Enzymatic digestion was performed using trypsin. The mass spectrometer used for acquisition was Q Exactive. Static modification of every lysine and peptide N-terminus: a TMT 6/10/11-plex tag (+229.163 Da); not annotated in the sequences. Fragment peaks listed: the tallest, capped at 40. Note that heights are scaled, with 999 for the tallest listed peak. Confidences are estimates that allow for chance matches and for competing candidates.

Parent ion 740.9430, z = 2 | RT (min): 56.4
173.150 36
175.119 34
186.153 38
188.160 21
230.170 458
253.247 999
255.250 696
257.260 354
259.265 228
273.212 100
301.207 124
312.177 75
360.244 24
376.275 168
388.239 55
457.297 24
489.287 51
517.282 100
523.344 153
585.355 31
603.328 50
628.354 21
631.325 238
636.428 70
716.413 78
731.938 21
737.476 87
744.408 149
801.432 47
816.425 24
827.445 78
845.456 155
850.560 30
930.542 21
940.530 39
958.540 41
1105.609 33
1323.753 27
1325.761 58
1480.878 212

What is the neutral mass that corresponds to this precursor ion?
A neutral mass of 1479.871 Da follows from (m/z − 1.00728) × 2.

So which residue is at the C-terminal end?
Lysine (K)

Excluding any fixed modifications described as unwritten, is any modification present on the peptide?
Modifications to report: none.

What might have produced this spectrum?
  ASENLTLFK: very strong, 99%

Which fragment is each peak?
230.17 cleaved tag; 273.21 a1; 301.21 b1; 360.24 a2; 376.28 y1; 388.24 b2; 489.29 a3; 517.28 b3; 523.34 y2; 603.33 a4; 631.33 b4; 636.43 y3; 716.41 a5; 731.94 prec-H2O²⁺; 737.48 y4; 744.41 b5; 827.45 b6-H2O; 845.46 b6; 850.56 y5; 930.54 a7; 940.53 b7-H2O; 958.54 b7; 1105.61 b8; 1480.88 prec